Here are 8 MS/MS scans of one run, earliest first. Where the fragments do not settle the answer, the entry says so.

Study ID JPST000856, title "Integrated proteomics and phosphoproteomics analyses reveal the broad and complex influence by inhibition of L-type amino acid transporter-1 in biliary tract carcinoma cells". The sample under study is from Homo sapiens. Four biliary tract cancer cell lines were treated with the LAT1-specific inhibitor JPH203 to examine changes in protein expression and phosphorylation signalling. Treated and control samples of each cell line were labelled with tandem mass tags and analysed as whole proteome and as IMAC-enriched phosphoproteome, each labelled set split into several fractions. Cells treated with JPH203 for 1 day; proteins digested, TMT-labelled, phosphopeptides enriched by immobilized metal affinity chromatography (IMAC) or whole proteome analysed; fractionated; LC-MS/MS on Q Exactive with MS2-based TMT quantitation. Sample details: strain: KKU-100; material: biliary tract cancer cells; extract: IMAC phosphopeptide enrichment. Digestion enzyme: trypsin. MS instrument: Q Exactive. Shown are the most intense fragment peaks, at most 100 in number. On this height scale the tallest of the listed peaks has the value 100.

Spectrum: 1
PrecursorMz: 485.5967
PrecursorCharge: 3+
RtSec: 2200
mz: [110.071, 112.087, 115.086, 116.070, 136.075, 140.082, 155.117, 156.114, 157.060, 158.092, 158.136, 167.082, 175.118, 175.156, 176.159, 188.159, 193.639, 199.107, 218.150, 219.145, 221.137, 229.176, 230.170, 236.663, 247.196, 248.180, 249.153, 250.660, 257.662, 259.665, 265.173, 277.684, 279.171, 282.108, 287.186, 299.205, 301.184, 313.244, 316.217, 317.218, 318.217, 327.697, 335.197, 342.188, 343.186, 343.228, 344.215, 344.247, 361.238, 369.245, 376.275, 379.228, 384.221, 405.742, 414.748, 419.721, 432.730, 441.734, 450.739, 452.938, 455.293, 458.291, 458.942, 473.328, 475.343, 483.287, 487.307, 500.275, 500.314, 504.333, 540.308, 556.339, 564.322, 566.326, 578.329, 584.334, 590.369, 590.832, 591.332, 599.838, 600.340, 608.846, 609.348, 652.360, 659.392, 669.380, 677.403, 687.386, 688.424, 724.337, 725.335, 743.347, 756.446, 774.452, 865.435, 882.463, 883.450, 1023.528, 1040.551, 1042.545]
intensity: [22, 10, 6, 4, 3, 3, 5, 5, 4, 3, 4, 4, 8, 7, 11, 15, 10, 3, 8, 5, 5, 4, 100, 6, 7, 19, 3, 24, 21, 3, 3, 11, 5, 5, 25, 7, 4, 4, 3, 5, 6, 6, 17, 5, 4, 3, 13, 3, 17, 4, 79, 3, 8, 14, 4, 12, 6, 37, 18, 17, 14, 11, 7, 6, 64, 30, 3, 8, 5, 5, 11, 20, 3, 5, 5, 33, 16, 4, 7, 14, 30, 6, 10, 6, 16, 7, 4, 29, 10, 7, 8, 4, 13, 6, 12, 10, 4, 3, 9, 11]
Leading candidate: (+229.16)-NRTPS(+79.97)DVK(+229.16) - likely; alternatively (+229.16)-NRT(+79.97)PSDVK(+229.16) - long shot
The site of the modification is ambiguous.
Annotated peaks, taking the likeliest candidate:
376.275 → y1
475.343 → y2
590.369 → y3
344.215 → b1
500.314 → b2
250.660 → b2(2+)
301.184 → b3(2+)
659.392 → y4-H3PO4
756.446 → y5-H3PO4
483.287 → b2-NH3
584.334 → b3-NH3
384.221 → b5-H3PO4(2+)
882.463 → b6-H3PO4
441.734 → b6-H3PO4(2+)
316.217 → a1
452.938 → prec-H3PO4(3+)
112.087 → imm. R-NH3
230.170 → whole tag

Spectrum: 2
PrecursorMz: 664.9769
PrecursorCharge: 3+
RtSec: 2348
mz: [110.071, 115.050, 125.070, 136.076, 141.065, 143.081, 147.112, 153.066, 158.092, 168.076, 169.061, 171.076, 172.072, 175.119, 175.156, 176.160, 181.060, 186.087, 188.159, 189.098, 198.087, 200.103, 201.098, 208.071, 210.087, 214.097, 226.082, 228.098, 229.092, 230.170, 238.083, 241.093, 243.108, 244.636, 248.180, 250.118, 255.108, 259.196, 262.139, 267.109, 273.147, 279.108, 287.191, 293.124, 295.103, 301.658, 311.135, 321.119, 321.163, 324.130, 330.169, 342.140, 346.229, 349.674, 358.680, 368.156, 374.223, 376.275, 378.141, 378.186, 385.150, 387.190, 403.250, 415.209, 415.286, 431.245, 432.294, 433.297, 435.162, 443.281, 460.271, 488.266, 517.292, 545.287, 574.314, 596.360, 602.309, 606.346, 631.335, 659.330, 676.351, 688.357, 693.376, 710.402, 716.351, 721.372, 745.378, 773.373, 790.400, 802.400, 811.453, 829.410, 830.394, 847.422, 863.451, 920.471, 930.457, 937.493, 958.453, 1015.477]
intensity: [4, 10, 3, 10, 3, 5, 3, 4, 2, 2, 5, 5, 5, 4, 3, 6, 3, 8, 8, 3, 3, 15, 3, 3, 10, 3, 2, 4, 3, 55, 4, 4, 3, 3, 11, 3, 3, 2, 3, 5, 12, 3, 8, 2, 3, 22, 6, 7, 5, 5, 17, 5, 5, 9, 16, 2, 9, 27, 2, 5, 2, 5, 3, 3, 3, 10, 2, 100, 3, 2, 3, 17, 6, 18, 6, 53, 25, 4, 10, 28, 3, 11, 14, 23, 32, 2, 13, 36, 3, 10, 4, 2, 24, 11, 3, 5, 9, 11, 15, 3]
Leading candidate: (+229.16)-GSGGGGGGGGQGS(+79.97)TNYGK(+229.16) - very likely
Annotated peaks:
376.275 → y1
433.297 → y2
596.360 → y3
710.402 → y4
811.453 → y5
287.191 → b1
374.223 → b2
431.245 → b3
488.266 → b4
545.287 → b5
602.309 → b6
659.330 → b7
716.351 → b8
773.373 → b9
830.394 → b10
958.453 → b11
1015.477 → b12
415.286 → y2-H2O
693.376 → y4-NH3
937.493 → y7-H3PO4
259.196 → a1
346.229 → a2
403.250 → a3
460.271 → a4
517.292 → a5
574.314 → a6
631.335 → a7
688.357 → a8
745.378 → a9
802.400 → a10
930.457 → a11
115.050 → int. GG
158.092 → int. GQ-CO
172.072 → int. GGG
186.087 → int. GQ
229.092 → int. GGGG
243.108 → int. GGQ
136.076 → imm. Y
230.170 → whole tag

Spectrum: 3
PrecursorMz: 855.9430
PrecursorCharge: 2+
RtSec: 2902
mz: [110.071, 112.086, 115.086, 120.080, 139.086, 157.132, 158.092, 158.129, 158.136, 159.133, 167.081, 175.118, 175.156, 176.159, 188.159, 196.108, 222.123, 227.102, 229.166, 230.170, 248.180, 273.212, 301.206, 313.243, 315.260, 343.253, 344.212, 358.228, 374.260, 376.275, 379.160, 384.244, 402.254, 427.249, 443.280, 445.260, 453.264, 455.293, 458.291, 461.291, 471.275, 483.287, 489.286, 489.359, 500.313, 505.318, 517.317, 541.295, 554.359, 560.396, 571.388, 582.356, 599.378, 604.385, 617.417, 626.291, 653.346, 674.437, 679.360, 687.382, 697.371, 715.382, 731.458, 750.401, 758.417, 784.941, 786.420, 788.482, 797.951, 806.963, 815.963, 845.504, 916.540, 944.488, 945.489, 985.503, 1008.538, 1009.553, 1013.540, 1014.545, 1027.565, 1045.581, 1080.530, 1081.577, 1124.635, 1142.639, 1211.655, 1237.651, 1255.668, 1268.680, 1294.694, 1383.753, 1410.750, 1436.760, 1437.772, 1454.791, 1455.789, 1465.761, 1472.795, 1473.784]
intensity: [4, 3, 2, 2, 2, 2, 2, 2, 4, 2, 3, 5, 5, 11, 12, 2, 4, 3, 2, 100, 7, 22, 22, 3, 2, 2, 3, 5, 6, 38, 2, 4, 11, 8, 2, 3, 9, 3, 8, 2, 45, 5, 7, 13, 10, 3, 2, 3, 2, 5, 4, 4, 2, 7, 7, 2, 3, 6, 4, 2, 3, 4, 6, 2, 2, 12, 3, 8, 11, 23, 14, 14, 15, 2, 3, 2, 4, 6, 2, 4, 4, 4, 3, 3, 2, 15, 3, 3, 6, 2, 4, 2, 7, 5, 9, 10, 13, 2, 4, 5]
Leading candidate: (+229.16)-ATS(+79.97)PEAGGGGGALK(+229.16) - near certain
Annotated peaks:
376.275 → y1
489.359 → y2
560.396 → y3
617.417 → y4
674.437 → y5
731.458 → y6
788.482 → y7
845.504 → y8
916.540 → y9
1045.581 → y10
1142.639 → y11
301.206 → b1
402.254 → b2
1027.565 → y10-H2O
1211.655 → y12-H3PO4
384.244 → b2-H2O
471.275 → b3-H3PO4
697.371 → b5-H3PO4
273.212 → a1
374.260 → a2
230.170 → whole tag

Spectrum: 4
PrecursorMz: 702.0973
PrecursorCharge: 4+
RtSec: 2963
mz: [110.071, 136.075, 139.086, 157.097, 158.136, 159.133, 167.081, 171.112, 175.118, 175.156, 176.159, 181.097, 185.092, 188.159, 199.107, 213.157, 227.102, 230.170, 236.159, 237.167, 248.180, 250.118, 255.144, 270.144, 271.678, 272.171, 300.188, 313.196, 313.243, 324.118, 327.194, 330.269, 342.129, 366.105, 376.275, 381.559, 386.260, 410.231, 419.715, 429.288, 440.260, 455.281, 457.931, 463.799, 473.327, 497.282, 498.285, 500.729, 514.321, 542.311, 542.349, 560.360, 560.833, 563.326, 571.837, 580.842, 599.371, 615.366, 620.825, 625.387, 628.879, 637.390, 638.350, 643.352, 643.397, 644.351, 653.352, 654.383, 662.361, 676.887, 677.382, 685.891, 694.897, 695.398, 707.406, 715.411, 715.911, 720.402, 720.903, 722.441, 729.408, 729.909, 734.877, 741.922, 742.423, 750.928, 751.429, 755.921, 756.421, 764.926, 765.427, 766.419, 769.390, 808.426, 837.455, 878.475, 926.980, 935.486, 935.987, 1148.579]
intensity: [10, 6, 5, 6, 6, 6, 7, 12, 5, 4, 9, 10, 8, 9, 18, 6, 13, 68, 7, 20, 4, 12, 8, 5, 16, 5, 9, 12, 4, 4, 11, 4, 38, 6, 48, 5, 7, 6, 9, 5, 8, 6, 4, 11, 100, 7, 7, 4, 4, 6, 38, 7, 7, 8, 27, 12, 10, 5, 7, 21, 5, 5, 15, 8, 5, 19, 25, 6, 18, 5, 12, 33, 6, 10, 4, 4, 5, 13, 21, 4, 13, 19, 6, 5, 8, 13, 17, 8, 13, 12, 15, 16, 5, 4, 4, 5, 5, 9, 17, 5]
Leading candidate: (+229.16)-RK(+229.16)NS(+79.97)TDLDSAPEDPTS(+79.97)PK(+229.16) - very likely; alternatively (+229.16)-RK(+229.16)NST(+79.97)DLDSAPEDPTS(+79.97)PK(+229.16) - long shot
The site of the modification is ambiguous.
Annotated peaks, taking the likeliest candidate:
376.275 → y1
473.327 → y2
237.167 → y2(2+)
419.715 → y5(2+)
429.288 → b3(2+)
620.825 → b6(2+)
734.877 → b8(2+)
542.349 → y3-H3PO4
271.678 → y3-H3PO4(2+)
643.397 → y4-H3PO4
463.799 → b4-H3PO4(2+)
514.321 → b5-H3PO4(2+)
571.837 → b6-H3PO4(2+)
685.891 → b8-H3PO4(2+)
729.408 → b9-H3PO4(2+)
769.390 → b9-H2O(2+)
764.926 → b10-H3PO4(2+)
935.486 → b13-H3PO4(2+)
324.118 → int. PED-H2O
342.129 → int. PED
366.105 → int. PTS(+79.97)
230.170 → whole tag
729.909 → b9-H3PO4(2+) 13C
765.427 → b10-H3PO4(2+) 13C
935.987 → b13-H3PO4(2+) 13C

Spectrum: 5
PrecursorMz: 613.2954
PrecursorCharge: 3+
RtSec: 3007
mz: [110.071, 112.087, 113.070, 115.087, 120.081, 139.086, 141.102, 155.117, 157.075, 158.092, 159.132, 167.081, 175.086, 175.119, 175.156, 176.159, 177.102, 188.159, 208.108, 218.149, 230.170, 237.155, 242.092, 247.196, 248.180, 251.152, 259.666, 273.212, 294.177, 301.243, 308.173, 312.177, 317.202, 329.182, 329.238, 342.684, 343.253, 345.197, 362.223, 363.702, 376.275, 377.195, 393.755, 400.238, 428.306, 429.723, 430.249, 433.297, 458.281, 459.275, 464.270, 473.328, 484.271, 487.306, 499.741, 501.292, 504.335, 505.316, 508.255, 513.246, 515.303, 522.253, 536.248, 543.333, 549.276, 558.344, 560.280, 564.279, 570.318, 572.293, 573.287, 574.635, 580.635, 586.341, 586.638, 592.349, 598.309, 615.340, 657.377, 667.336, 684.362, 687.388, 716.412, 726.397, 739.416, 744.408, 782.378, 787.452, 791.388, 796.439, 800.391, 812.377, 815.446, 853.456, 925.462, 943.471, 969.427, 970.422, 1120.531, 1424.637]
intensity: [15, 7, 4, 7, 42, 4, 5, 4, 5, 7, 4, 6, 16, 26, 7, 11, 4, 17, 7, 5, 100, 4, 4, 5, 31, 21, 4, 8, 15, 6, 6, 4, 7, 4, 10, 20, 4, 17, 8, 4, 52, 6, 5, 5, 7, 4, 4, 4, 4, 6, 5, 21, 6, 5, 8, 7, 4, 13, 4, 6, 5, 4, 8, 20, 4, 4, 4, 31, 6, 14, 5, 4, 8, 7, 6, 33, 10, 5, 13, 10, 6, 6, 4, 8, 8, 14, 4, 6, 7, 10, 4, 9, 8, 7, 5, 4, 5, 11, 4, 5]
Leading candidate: (+229.16)-VVDNSALGNS(+79.97)PYHR - near certain
Annotated peaks:
175.119 → y1
312.177 → y2
572.293 → y4
329.238 → b1
428.306 → b2
543.333 → b3
657.377 → b4
744.408 → b5
815.446 → b6
158.092 → y1-NH3
812.377 → y7-H3PO4
925.462 → y8-H3PO4
726.397 → b5-H2O
301.243 → a1
716.412 → a5
787.452 → a6
580.635 → prec-H3PO4(3+)
110.071 → imm. H
112.087 → imm. R-NH3
230.170 → whole tag

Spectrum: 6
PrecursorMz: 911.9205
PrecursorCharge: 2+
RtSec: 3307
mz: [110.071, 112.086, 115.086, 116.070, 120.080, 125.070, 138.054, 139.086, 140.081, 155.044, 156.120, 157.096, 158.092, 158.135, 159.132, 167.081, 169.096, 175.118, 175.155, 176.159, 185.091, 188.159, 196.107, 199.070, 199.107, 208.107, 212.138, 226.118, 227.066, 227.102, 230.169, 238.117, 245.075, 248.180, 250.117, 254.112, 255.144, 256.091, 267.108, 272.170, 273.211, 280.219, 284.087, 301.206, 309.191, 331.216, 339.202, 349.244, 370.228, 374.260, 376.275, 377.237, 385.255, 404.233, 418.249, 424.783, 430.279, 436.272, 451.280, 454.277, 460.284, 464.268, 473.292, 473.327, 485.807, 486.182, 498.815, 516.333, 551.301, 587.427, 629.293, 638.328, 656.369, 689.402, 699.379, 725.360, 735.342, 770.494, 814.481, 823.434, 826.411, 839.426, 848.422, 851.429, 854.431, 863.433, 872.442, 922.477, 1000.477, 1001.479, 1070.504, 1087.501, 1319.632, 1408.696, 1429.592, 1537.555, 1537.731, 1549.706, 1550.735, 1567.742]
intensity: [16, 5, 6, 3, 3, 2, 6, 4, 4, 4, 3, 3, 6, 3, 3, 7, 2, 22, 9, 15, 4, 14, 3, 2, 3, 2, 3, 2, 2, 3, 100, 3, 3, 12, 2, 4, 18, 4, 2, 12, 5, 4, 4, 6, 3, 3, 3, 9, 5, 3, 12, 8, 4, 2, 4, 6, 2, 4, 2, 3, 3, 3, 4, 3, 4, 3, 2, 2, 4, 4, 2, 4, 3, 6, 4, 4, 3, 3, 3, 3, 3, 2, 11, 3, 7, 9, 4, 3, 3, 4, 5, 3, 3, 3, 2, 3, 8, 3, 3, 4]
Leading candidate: (+229.16)-FSSSSTSSS(+79.97)PSSLPR - toss-up; alternatively (+229.16)-FSSSSTSSSPSS(+79.97)LPR - long shot; alternatively (+229.16)-FSSSSTSSSPS(+79.97)SLPR - long shot
The site of the modification is ambiguous.
Annotated peaks, taking the likeliest candidate:
175.118 → y1
272.170 → y2
385.255 → y3
656.369 → y6
377.237 → b1
464.268 → b2
551.301 → b3
638.328 → b4
725.360 → b5
826.411 → b6
1000.477 → b8
158.092 → y1-NH3
255.144 → y2-NH3
454.277 → y4-H2O
1429.592 → y14-NH3
1550.735 → b14-H3PO4
349.244 → a1
436.272 → a2
112.086 → imm. R-NH3
120.080 → imm. F
230.169 → whole tag
1001.479 → b8 13C

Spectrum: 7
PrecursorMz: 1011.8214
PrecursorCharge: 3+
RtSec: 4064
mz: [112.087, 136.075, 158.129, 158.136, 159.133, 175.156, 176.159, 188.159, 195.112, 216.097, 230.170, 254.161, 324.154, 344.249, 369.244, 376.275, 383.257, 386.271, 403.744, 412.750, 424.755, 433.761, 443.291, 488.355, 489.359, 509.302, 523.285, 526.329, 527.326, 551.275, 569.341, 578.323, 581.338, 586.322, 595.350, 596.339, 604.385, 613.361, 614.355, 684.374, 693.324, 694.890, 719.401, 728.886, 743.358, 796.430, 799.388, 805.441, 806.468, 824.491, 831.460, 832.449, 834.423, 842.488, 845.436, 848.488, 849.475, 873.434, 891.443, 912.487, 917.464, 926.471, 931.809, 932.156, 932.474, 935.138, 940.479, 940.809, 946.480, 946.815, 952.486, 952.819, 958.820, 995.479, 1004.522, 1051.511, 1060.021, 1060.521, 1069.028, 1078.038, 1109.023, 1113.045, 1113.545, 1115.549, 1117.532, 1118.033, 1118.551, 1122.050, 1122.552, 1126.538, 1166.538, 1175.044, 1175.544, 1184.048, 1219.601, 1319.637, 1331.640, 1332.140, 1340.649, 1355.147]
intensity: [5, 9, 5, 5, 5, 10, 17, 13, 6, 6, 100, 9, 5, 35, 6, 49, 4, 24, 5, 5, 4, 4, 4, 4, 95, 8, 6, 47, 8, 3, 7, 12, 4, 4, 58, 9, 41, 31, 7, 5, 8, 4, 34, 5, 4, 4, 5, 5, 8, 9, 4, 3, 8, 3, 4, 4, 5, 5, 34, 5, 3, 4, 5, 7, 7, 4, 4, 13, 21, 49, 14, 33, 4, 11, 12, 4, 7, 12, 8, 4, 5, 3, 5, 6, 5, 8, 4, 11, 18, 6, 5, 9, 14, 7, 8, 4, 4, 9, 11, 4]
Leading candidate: (+229.16)-RGTS(+79.97)PRPPEGGLGYS(+79.97)QLGDDDLK(+229.16) - toss-up; alternatively (+229.16)-RGTS(+79.97)PRPPEGGLGY(+79.97)SQLGDDDLK(+229.16) - long shot; alternatively (+229.16)-RGT(+79.97)SPRPPEGGLGYS(+79.97)QLGDDDLK(+229.16) - long shot; alternatively (+229.16)-RGT(+79.97)S(+79.97)PRPPEGGLGYSQLGDDDLK(+229.16) - long shot
The site of the modification is ambiguous.
Annotated peaks, taking the likeliest candidate:
376.275 → y1
489.359 → y2
604.385 → y3
386.271 → b1
443.291 → b2
526.329 → b3-H2O
613.361 → b4-H3PO4
693.324 → b4-H2O
946.480 → b6-H2O
433.761 → b6-H3PO4(2+)
1051.511 → b18-H3PO4(2+)
1166.538 → b20-H3PO4(2+)
324.154 → int. PPE
112.087 → imm. R-NH3
136.075 → imm. Y
230.170 → whole tag

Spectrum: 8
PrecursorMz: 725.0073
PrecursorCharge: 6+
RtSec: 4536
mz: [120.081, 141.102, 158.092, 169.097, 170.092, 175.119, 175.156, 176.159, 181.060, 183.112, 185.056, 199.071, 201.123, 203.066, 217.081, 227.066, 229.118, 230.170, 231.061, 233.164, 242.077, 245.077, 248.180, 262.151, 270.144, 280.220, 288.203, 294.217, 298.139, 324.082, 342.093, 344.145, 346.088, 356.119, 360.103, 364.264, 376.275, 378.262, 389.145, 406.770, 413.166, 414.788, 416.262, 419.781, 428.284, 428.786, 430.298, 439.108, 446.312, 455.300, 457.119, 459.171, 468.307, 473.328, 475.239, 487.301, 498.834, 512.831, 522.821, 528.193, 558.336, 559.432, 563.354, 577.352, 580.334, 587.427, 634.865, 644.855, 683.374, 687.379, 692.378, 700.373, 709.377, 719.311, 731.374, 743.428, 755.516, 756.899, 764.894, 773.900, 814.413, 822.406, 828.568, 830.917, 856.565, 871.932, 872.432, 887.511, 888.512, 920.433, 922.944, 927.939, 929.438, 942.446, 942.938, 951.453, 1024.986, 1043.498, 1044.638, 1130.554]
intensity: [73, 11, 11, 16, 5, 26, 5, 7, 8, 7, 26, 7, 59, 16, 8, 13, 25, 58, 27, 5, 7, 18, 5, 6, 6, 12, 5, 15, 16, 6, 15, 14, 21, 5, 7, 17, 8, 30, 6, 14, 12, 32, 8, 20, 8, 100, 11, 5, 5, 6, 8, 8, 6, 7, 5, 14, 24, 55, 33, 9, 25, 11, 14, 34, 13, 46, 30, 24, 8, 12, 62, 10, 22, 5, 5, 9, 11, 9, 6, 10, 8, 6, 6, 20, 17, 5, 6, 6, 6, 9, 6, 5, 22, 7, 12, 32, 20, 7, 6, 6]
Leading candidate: (+229.16)-K(+229.16)PATPAEDDEDDDIDLFGS(+79.97)DNEEEDK(+229.16)EAAQLR - near certain
Annotated peaks:
175.119 → y1
288.203 → y2
416.262 → y3
487.301 → y4
558.336 → y5
687.379 → y6
1044.638 → y7
522.821 → y7(2+)
580.334 → y8(2+)
644.855 → y9(2+)
709.377 → y10(2+)
773.900 → y11(2+)
830.917 → y12(2+)
587.427 → b1
294.217 → b1(2+)
755.516 → b3
378.262 → b3(2+)
856.565 → b4
428.786 → b4(2+)
512.831 → b6(2+)
577.352 → b7(2+)
634.865 → b8(2+)
692.378 → b9(2+)
756.899 → b10(2+)
814.413 → b11(2+)
871.932 → b12(2+)
929.438 → b13(2+)
1043.498 → b15(2+)
158.092 → y1-NH3
700.373 → y10-H2O(2+)
764.894 → y11-H2O(2+)
822.406 → y12-NH3(2+)
922.944 → y14-H3PO4(2+)
951.453 → y15-H3PO4(2+)
1024.986 → y16-H3PO4(2+)
419.781 → b4-H2O(2+)
468.307 → b5-H2O(2+)
683.374 → b9-H2O(2+)
920.433 → b13-H2O(2+)
559.432 → a1
828.568 → a4
141.102 → int. PA-CO
169.097 → int. PA
201.123 → int. DI-CO
203.066 → int. DD-CO
217.081 → int. ED-CO
227.066 → int. ED-H2O
229.118 → int. DI
231.061 → int. DD
245.077 → int. ED
270.144 → int. PAT
298.139 → int. PAE
342.093 → int. EDD-H2O
344.145 → int. DDI
346.088 → int. DDD
360.103 → int. EDD
413.166 → int. PAED
459.171 → int. DDDI
528.193 → int. PAEDD
731.374 → int. EEDK(+229.16)
120.081 → imm. F
230.170 → whole tag
872.432 → b12(2+) 13C